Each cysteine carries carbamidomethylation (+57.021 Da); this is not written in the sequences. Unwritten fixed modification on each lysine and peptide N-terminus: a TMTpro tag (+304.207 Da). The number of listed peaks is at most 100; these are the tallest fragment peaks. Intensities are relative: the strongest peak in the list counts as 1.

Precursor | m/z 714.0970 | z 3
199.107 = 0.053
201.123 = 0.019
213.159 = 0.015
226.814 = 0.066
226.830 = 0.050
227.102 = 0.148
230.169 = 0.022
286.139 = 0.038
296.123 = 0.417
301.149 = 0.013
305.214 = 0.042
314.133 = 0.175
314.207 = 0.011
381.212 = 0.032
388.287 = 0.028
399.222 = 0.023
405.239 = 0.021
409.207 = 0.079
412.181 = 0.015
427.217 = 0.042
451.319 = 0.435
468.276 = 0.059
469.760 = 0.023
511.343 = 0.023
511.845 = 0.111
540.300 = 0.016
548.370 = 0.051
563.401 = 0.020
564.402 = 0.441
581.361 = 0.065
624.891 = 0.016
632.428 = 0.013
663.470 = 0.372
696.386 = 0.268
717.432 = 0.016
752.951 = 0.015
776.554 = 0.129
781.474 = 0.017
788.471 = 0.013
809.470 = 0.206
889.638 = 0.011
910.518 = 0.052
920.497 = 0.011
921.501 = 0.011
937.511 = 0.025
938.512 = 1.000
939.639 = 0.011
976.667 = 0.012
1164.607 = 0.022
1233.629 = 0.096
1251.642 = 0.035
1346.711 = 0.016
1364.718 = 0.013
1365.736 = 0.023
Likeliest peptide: YLDLEPESLIVIK
Confidence: secure, 99%
Modifications: only the fixed ones
Mass error: +0.2 ppm
Matched intensity: 85%
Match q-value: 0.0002
Fragment annotation: 451.319 (y1) | 564.402 (y2) | 663.470 (y3) | 776.554 (y4) | 889.638 (y5) | 976.667 (y6) | 468.276 (b1) | 581.361 (b2) | 696.386 (b3) | 809.470 (b4) | 938.512 (b5) | 1164.607 (b7) | 1251.642 (b8) | 1364.718 (b9) | 920.497 (b5-18) | 1233.629 (b8-18) | 1346.711 (b9-18) | 781.474 (a4) | 910.518 (a5) | 199.107 (int(EP-28)) | 201.123 (int(SL)) | 213.159 (int(IV)) | 227.102 (int(EP)) | 296.123 (int(PES-18)) | 314.133 (int(PES)) | 314.207 (int(SLI)) | 427.217 (int(PESL)) | 540.300 (int(PESLI)) | 305.214 (tag ion) | 921.501 (b5-18 isotope)

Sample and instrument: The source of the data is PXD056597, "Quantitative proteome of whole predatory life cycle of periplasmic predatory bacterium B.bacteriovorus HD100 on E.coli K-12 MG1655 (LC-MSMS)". Species of origin: Bdellovibrio bacteriovorus HD100. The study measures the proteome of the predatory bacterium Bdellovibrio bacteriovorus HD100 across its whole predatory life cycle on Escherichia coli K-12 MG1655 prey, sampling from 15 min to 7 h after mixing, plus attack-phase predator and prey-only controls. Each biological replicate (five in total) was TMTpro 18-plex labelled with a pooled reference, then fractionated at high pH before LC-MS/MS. Experimental condition: strain: HD100 and K-12 MG1655; material: cell pellet; genotype: wild type; medium: Ca/HEPES buffer. Enzymatic digestion was performed using trypsin. Note that the instrument was Orbitrap Fusion Lumos.